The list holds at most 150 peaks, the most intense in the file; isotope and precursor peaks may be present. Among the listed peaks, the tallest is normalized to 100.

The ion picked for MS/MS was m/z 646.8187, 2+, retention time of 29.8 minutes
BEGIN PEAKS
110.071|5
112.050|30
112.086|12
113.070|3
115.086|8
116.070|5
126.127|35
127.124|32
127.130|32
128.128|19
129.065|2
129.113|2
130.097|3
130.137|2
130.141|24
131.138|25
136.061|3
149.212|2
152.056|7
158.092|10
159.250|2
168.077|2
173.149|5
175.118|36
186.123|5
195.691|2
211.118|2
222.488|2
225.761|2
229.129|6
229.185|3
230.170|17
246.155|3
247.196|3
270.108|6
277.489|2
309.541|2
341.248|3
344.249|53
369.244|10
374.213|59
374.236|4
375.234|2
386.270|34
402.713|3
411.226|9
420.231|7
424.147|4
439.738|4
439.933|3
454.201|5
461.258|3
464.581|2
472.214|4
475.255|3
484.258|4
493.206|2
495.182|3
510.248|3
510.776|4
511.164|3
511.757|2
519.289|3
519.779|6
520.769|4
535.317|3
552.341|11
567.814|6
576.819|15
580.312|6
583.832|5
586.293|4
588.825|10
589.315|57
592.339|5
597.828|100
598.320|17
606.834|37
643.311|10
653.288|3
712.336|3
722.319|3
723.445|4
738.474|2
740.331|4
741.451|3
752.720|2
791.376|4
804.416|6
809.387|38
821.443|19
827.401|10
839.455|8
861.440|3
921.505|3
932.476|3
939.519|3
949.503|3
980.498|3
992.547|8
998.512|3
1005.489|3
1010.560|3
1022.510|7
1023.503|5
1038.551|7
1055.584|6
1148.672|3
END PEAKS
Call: [+229.1629]-RPS[+79.9663]GPDGAAR
How sure: confident, 99%
Competing matches: none
Chemical formula: C47[13C]4H87N17[15N]O19P | Monoisotopic mass: 1291.6237 Da | Mass error: -0.7 ppm | Intensity explained: 54% | Taxon: Homo sapiens | Neutral mass: 1291.623 Da
Assigned peaks:
- imm. R-NH3, 112.086
- tag reporter, 126.127
- tag reporter, 127.124
- tag reporter, 127.130
- tag reporter, 128.128
- GA internal, 129.065
- imm. R, 129.113
- tag reporter, 130.137
- tag reporter, 130.141
- tag reporter, 131.138
- y1-NH3, 158.092
- y1, 175.118
- y2-NH3, 229.129
- tag ion, 230.170
- y2, 246.155
- GPD internal, 270.108
- y4, 374.213
- b1, 386.270
- b6-H3PO4^2, 411.226
- b7-H3PO4^2, 439.738
- y5-NH3, 472.214
- b8-H3PO4^2, 475.255
- b9-H3PO4^2, 510.776
- b3-H3PO4, 552.341
- y6, 586.293
- precursor-H3PO4^2, 597.828
- y7, 643.311
- y8-H3PO4, 712.336
- y9-H3PO4, 809.387
- b6-H3PO4, 821.443
- b8-H3PO4, 949.503

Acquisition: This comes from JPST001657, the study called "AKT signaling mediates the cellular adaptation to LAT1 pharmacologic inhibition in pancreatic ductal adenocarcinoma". Sampled organism(s): Homo sapiens. The study asks how pancreatic cancer cells adapt to pharmacologic inhibition of the amino acid transporter LAT1. MIA PaCa-2 cells were treated with the LAT1 inhibitor JPH203, and a second experiment combined it with the AKT inhibitor MK-2206. Each experiment is one TMT-multiplexed set: the phosphoproteomics set was enriched by IMAC and run as several fractions, and the combination set was run as two runs. The protease used was trypsin. What were the spectra measured on? Q Exactive.